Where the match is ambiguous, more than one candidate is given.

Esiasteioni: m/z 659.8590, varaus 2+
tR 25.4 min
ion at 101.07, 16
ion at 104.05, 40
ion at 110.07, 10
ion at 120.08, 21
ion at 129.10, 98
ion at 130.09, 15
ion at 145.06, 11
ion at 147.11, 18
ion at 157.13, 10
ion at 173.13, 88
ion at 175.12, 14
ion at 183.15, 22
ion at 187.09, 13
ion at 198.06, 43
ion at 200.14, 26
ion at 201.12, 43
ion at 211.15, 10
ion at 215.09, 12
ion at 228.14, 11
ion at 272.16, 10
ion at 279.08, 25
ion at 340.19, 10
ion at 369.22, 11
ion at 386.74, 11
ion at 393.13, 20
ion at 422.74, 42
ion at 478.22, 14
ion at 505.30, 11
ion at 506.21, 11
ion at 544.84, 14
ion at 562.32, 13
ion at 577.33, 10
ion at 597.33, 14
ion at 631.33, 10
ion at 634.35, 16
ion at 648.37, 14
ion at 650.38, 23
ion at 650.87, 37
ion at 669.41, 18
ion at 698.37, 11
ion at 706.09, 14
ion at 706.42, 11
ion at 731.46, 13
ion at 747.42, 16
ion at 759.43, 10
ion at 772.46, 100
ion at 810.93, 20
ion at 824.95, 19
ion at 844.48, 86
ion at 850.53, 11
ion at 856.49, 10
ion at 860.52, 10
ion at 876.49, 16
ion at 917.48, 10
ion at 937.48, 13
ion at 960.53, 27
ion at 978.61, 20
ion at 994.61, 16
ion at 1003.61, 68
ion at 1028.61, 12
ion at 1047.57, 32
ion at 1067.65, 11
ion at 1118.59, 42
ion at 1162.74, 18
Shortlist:
#1 SIASGMPLSAVTGK (very likely)
PTMs: none
Chemical formula: C56H99N15O19S
Calculated mass: 1317.6962 Da
Mass error: +5.5 ppm
Intensity explained: 36%
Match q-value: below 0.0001
Assigned peaks:
ion at 101.07, 16 "?"
ion at 104.05, 40 "imm(M)"
ion at 110.07, 10 "?"
ion at 120.08, 21 "?"
ion at 129.10, 98 "y(1)-18"
ion at 130.09, 15 "y(1)-17"
ion at 145.06, 11 "?"
ion at 147.11, 18 "y(1)"
ion at 157.13, 10 "?"
ion at 173.13, 88 "a(2)"
ion at 175.12, 14 "?"
ion at 183.15, 22 "?"
ion at 187.09, 13 "?"
ion at 198.06, 43 "?"
ion at 200.14, 26 "?"
ion at 201.12, 43 "b(2)"
ion at 211.15, 10 "?"
ion at 215.09, 12 "?"
ion at 228.14, 11 "?"
ion at 272.16, 10 "b(3)"
ion at 279.08, 25 "?"
ion at 340.19, 10 "?"
ion at 369.22, 11 "?"
ion at 386.74, 11 "y(8)^2"
ion at 393.13, 20 "?"
ion at 422.74, 42 "?"
ion at 478.22, 14 "?"
ion at 505.30, 11 "?"
ion at 506.21, 11 "?"
ion at 544.84, 14 "?"
ion at 562.32, 13 "y(6)"
ion at 577.33, 10 "?"
ion at 597.33, 14 "?"
ion at 631.33, 10 "?"
ion at 634.35, 16 "?"
ion at 648.37, 14 "?"
ion at 650.38, 23 "?"
ion at 650.87, 37 "?"
ion at 669.41, 18 "?"
ion at 698.37, 11 "?"
ion at 706.09, 14 "?"
ion at 706.42, 11 "?"
ion at 731.46, 13 "?"
ion at 747.42, 16 "?"
ion at 759.43, 10 "?"
ion at 772.46, 100 "y(8)"
ion at 810.93, 20 "?"
ion at 824.95, 19 "?"
ion at 844.48, 86 "?"
ion at 850.53, 11 "?"
ion at 856.49, 10 "?"
ion at 860.52, 10 "?"
ion at 876.49, 16 "?"
ion at 917.48, 10 "?"
ion at 937.48, 13 "?"
ion at 960.53, 27 "y(10)"
ion at 978.61, 20 "?"
ion at 994.61, 16 "?"
ion at 1003.61, 68 "?"
ion at 1028.61, 12 "?"
ion at 1047.57, 32 "y(11)"
ion at 1067.65, 11 "?"
ion at 1118.59, 42 "y(12)"
ion at 1162.74, 18 "?"

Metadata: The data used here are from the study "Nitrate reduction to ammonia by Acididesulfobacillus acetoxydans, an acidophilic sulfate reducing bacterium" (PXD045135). Species sampled: Acididesulfobacillus acetoxydans. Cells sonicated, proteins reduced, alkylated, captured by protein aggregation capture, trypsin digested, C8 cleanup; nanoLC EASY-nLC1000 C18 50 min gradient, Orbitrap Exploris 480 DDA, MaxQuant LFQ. Sample conditions: strain: DSM 29876; material: cells; medium: anoxic basal medium with glycerol and yeast extract; time: mid-exponential phase; treatment: sulfate as electron acceptor (20 mM sulfate). Peptides were produced with trypsin as the protease. Spectra from Orbitrap Exploris 480, fragmentation method HCD.